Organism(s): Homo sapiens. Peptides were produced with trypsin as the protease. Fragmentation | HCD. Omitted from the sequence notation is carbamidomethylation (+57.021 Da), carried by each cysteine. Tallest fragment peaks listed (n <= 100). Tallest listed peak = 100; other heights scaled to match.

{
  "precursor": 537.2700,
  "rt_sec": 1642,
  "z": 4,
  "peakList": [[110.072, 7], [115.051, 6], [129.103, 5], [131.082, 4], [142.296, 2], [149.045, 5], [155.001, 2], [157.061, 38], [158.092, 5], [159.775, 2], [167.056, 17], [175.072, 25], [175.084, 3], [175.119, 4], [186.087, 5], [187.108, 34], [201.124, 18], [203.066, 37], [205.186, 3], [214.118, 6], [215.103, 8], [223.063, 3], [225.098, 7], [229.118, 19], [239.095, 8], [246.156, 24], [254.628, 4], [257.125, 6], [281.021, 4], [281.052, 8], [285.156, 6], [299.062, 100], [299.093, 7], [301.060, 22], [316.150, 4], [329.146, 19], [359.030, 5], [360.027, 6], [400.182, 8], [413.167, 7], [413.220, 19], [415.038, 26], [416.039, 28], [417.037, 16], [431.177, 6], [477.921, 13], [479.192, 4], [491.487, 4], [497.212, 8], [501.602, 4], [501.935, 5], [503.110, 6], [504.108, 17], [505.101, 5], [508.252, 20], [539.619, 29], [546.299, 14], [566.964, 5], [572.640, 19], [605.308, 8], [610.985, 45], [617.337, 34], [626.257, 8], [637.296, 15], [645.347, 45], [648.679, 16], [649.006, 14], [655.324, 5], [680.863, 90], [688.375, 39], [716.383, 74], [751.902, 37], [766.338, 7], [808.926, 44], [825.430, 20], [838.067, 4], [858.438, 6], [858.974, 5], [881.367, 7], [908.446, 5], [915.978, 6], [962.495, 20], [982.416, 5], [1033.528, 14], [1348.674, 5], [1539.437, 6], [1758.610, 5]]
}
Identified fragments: y1 (175.119); y5 (546.299); y6 (617.337); y7 (688.375); y8 (825.430); y8 2+ (413.220); y9 (962.495); y10 (1033.528); y13 2+ (645.347); y14 2+ (680.863); y15 2+ (716.383); y15 3+ (477.921); y16 2+ (751.902); y16 3+ (501.602); y17 2+ (808.926); y17 3+ (539.619); y18 3+ (572.640); y19 2+ (915.978); y19 3+ (610.985); y20 3+ (648.679); b2 (203.066); b3 (316.150); b4 (431.177); y1-NH3 (158.092); b4-H2O (413.167); a2 (175.072); internal NA (186.087); internal SV (187.108); internal DI-CO (201.124); internal VN (214.118); internal DV (215.103); internal DI (229.118); internal NAA (257.125); internal VNA (285.156); internal DVN (329.146); internal DVNA (400.182); H immonium (110.072); y16 3+ isotope (501.935)
Peptide: SDIDVNAAAGAKAHHAAGQSVR (prob. 90%)
Modified residues: none
Calculated mass: 2145.0675 Da
Explained intensity: 60%
Protein: CLIP-associating protein 2 (CLASP2, O75122)
Organism: Homo sapiens
Neutral mass: 2145.051 Da